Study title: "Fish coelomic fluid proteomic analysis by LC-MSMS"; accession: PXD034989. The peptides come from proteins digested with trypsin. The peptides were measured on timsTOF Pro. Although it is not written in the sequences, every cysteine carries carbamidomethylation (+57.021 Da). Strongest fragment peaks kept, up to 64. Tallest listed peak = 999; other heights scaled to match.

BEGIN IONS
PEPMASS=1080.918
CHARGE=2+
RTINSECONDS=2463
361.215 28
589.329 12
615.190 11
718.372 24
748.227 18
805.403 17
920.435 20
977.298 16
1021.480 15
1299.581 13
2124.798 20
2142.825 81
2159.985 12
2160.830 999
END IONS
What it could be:
1. SGDEDEDNDYTDSEDIVSR	0.90
Mods: none
Formula: C84H125N23O44
Cleavages seen: 9 of 18
Protein: LOW QUALITY PROTEIN: complement C3-like (LOC109070714, A0A9R0B2R4)
Location: 656-674
Stretches of unproven order: S1-D7, D15-I16, V17-R19
Ion assignments: y3 at 361.215, y5 at 589.329, b6-H2O at 615.190, y6 at 718.372, b7 at 748.227, y7 at 805.403, y8 at 920.435, b9 at 977.298, y9 at 1021.480, y11 at 1299.581, precursor at 2160.830